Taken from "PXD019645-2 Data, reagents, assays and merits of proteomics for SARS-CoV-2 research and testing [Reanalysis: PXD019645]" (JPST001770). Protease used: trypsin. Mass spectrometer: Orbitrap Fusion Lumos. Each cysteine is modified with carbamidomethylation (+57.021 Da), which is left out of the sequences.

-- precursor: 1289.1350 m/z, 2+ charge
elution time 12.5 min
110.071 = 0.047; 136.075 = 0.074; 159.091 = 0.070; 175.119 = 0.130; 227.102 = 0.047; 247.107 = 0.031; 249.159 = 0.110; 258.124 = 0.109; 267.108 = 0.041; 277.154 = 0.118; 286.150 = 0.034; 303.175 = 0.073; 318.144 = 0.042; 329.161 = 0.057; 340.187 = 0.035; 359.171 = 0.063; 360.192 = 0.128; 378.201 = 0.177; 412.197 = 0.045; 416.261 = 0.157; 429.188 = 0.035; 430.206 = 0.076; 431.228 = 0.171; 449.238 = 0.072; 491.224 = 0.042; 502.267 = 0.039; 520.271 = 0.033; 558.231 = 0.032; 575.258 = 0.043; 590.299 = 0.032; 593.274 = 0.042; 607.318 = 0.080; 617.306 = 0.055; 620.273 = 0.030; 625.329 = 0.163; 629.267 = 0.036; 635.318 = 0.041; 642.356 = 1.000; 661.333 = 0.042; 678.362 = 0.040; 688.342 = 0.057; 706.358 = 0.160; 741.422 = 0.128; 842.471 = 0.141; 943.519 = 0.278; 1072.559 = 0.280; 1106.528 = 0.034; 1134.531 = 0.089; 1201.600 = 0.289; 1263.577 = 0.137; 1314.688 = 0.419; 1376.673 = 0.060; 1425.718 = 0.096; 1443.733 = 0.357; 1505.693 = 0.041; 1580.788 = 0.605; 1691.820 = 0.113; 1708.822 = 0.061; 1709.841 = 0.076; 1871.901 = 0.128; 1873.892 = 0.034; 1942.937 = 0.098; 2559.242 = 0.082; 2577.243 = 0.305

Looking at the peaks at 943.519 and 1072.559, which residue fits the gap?
With a residue mass of 129.043, glutamate (E) matches the gap of 129.040.

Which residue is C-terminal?
Arginine, symbol R.

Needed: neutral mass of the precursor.
Taking the proton mass 1.00728 off the m/z and then multiplying by 2 gives 2576.255 Da.

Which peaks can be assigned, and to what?
y1+ +R 175.119, y2+ +Q 303.175, y3+ +I 416.261, y5+ +PE 642.356, y6+ +V 741.422, y7+ +T 842.471, y8+ +T 943.519, y9+ +E 1072.559, y10+ +E 1201.600, y11+ +L 1314.688, y12+ +E 1443.733, y13+ +H 1580.788, y15+ +YQ 1871.901, y16+ +A 1942.937, b2+ +LY 277.154, b3+ +T 378.201, b4+ +A 449.238, b5+ +W 635.318, b6+ +A 706.358, b9+ +YQH 1134.531, b10+ +E 1263.577, b11+ +L 1376.673, b12+ +E 1505.693, y2-NH3+ 286.150, y5-NH3+ 625.329, y12-H2O+ 1425.718, y14-NH3+ 1691.820, b3-H2O+ 360.192, b4-H2O+ 431.228, b5-H2O+ 617.306, b6-H2O+ 688.342, a2+ 249.159, a5+ 607.318, a6+ 678.362, precursor+ 2577.243, internal-PE 227.102, internal-AW 258.124, internal-HE 267.108, internal-AWA 329.161, internal-PEI 340.187, internal-TAW 359.171, internal-YQH 429.188, internal-TAWA 430.206, internal-YQHE 558.231, Imm-H 110.071, Imm-Y 136.075, Imm-W 159.091

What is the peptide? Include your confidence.
LYTAWAYQHELEETTVPEIQR
Confidence: 99%

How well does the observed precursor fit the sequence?
Using the theoretical m/z of 1289.1346, one obtains an error of +0.3 ppm.